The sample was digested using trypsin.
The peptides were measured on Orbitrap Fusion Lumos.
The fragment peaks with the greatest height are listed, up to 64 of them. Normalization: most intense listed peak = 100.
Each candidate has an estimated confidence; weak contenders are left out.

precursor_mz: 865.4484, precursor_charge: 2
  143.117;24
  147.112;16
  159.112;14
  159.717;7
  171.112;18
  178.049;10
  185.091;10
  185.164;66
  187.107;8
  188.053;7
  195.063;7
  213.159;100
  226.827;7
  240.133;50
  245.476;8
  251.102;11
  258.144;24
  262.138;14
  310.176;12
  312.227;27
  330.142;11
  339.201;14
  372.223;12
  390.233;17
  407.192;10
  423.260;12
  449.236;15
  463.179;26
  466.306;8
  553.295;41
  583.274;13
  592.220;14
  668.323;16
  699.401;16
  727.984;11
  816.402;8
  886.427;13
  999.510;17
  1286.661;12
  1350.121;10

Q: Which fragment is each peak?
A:
y1	147.112
y2	262.138
y3	390.233
y4	553.295
y5	668.323
y7	886.427
y8	999.510
y11	1286.661
b2	171.112
b3	258.144
y3-H2O	372.223
b3-H2O	240.133
b4-H2O	339.201
a2	143.117
internal-N(+0.98)YK	407.192

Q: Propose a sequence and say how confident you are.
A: GISVSTSVLAFN(+0.98)YKDK
Match confidence: firm, 99%

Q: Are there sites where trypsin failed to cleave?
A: 1 left uncut: after K14.

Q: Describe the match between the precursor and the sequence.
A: The m/z calculates to 865.4540, so the error is -6.5 ppm.

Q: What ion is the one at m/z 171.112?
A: For m/z 171.112, the assignment is b2: the first 2 residues (GI), charge 1+.

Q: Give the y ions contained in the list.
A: y1, y2, y3, y4, y5, y7, y8 and y11.